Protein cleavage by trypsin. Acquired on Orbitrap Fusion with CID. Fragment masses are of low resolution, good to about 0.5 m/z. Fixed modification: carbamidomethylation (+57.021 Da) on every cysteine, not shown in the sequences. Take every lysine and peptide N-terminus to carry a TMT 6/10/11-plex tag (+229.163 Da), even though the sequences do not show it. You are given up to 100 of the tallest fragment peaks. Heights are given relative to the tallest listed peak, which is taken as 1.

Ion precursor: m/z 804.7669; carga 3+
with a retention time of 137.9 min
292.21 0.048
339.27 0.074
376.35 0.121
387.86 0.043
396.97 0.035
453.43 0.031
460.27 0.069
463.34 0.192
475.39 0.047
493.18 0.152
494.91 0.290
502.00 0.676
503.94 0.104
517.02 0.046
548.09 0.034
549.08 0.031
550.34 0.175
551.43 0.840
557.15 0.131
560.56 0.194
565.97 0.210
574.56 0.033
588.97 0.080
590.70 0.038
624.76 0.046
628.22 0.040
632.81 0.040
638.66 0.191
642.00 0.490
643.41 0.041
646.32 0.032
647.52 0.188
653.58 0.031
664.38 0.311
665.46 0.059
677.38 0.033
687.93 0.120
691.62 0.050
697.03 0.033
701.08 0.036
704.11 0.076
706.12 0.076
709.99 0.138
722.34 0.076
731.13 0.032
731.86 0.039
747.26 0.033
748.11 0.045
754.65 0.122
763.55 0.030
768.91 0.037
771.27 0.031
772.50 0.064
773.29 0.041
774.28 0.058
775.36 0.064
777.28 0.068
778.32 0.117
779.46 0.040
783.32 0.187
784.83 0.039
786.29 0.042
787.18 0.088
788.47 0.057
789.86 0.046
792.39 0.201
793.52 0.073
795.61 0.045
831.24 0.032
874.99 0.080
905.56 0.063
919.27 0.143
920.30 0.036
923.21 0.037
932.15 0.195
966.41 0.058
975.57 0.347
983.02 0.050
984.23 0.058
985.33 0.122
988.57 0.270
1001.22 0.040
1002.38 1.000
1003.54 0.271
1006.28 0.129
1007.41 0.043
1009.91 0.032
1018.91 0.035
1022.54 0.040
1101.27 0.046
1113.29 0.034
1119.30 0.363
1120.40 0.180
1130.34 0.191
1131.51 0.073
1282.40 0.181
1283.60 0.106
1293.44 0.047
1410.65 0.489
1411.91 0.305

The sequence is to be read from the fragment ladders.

The precursor is at m/z 804.7669, its charge is 3+, and its neutral mass is 2411.279 Da.

Reading from the C-terminal end, the y series starts at water plus a proton (19.018):
y1 376.35: +357.33 = K(+229.16)
y2 463.34: +86.99 = S
y3 550.34: +87.00 = S
y4 664.38: +114.04 = N
y5 792.39: +128.01 = Q
y6 905.56: +113.17 = L/I
y7 1002.38: +96.82 = P
y8 1130.34: +127.96 = Q
From: last y ion; to: whole peptide (MH+); difference: 1281.95 = a stretch of undetermined residues

b series read N-terminus first; origin at a proton (1.007):
b(n) 677.38: +676.37 = a stretch of undetermined residues
b(n) 919.27: +241.89 = possibly E + L/I, or N + Q (order not shown)
b(n) 1006.28: +87.01 = S
b(n) 1119.30: +113.02 = L/I
b(n) 1282.40: +163.10 = Y
b(n) 1410.65: +128.25 = Q

The steps fix (676.37 Da)(241.89 Da)SLYQPLQNSSK, where a mass stands for residues that they leave open. Mass does not tell L from I, so L stands for either.

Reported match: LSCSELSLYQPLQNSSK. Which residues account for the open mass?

Gap 676.37 -> [TMT6plex]-LSC[Carbamidomethyl]S (676.342)
Gap 241.89 -> EL (242.127)
Whole peptide: calculated 2411.277 Da, measured 2411.279.

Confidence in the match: almost certain
Ion assignments: 376.35: y1, 463.34: y2, 502.00: y7²⁺, 503.94: b7²⁺, 550.34: y3, 551.43: b8-H2O²⁺, 560.56: b8²⁺, 565.97: y8²⁺, 642.00: b9²⁺, 646.32: y4-H2O, 647.52: y9²⁺, 664.38: y4, 665.46: y4 iso1, 677.38: b4, 754.65: b11²⁺, 775.36: y5-NH3, 778.32: a5, 792.39: y5, 793.52: y5 iso1, 905.56: y6, 919.27: b6, 920.30: b6 iso1, 932.15: b14²⁺, 975.57: b15²⁺, 988.57: b7-H2O, 1002.38: y7, 1003.54: y7 iso1, 1006.28: b7, 1007.41: b7 iso1, 1119.30: b8, 1120.40: b8 iso1, 1130.34: y8, 1131.51: y8 iso1, 1282.40: b9, 1283.60: b9 iso1, 1410.65: b10